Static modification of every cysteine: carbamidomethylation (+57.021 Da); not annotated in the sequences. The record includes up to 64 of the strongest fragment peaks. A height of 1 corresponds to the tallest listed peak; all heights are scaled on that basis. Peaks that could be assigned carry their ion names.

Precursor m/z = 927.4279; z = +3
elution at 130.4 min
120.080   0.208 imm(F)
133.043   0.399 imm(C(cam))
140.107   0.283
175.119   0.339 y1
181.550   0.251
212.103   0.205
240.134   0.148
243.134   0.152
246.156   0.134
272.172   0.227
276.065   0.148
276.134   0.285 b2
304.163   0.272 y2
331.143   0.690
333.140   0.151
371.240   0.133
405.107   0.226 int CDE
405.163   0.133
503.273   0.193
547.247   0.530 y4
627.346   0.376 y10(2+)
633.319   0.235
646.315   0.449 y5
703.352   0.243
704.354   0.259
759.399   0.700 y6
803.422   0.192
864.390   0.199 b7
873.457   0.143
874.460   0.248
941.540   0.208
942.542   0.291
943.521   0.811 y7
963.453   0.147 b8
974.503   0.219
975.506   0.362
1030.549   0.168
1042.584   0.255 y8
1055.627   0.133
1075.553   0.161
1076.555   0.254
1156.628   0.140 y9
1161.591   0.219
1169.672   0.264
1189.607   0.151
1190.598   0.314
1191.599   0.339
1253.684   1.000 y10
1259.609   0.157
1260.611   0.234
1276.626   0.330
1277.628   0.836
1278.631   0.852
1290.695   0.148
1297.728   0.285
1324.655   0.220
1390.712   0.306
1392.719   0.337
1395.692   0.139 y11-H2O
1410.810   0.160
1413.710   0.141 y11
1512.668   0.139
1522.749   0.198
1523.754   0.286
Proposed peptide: FQMTQEVVCDECPNVK(+56.03)LVNEER (strong, 90%)
Formula: C116H186N32O41S3
Backbone bonds with an ion: 13 of 21
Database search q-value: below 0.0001
Protein: DnaJ homolog subfamily B member 11 (DNAJB11, Q9UBS4)
Precursor neutral mass: 2779.262 Da

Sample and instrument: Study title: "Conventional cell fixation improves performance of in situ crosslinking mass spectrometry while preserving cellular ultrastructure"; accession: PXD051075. Species in the dataset: Escherichia coli and Homo sapiens. Live, formaldehyde-fixed or fixed+permeabilized A549 cells labeled with 1 mM NHS ester for 30 min, Tris-quenched, formaldehyde reversed by boiling, SP3 cleanup, trypsin digest, C18 ZipTip; nanoLC C18 50 cm, Orbitrap Eclipse DDA stepped HCD. Experimental condition: strain: A549; material: cells; treatment: 4% formaldehyde fixation; dose: 1 mM labeling reagent; time: 30 min labeling; medium: Ham's F-12K with 10% FBS. For digestion, trypsin was used. Acquisition details: instrument Orbitrap Eclipse, fragmentation HCD.